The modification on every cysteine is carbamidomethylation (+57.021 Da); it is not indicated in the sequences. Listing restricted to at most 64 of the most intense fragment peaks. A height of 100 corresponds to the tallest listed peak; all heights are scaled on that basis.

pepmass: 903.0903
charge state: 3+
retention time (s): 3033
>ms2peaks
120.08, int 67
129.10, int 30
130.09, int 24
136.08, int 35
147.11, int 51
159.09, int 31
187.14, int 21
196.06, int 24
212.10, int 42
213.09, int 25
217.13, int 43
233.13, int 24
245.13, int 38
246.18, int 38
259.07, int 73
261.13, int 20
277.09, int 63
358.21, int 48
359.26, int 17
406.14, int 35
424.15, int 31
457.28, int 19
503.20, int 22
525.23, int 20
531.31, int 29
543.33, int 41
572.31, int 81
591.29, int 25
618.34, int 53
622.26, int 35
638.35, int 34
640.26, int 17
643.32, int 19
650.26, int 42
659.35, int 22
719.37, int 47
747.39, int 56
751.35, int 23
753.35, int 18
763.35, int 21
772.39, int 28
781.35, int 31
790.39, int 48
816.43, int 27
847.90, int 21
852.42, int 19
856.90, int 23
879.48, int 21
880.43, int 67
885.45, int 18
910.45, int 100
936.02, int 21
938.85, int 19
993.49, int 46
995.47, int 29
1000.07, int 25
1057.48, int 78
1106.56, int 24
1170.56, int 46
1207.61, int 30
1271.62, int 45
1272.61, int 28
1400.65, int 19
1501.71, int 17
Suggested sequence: EM[Oxidation]FPFLVDPNTETLM[Oxidation]YESGDIVK (very high, 99%)
Monoisotopic mass: 2706.2445 Da | Precursor error: +1.7 ppm | Share of listed intensity explained: 71% | Backbone bonds with an ion: 17 of 22 | Precursor neutral mass: 2706.249 Da | Stretches of unproven order: E1-M2, P4-L6, P9-N10, G19-D20
Assignments:
y1 147.11
y2 246.18
y3 359.26
y5 531.31
y6 618.34
y7 747.39
y8 910.45
y9 1057.48
y10 1170.56
y11 1271.62
y12 1400.65
y13 1501.71
y13^2+ 751.35
y15^2+ 856.90
b2 277.09
b3 424.15
b6 781.35
b7 880.43
b8 995.47
y1-18 129.10
y1-17 130.09
y11-64 1207.61
y15-18^2+ 847.90
b2-64 213.09
b2-18 259.07
b3-18 406.14
b4-18 503.20
b5-18 650.26
b6-18 763.35
b7-64 816.43
internal-PN 212.10
internal-FP-28 217.13
internal-LM[Oxidation]-28 233.13
internal-FP 245.13
internal-LM[Oxidation] 261.13
internal-PFL 358.21
internal-PFLV 457.28
internal-PFLVD 572.31
imm(F) 120.08
imm(Y) 136.08

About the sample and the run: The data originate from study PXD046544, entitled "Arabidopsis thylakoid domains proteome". Sample organism: Arabidopsis thaliana. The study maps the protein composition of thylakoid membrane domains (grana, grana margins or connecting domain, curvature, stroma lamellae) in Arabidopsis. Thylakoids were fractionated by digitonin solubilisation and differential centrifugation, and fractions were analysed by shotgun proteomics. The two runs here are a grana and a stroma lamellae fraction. Sample conditions: strain: Col-0; genotype: wild type; material: thylakoid stroma lamellae fraction. Digestion of the proteins employed trypsin. Measured on Q Exactive (HCD).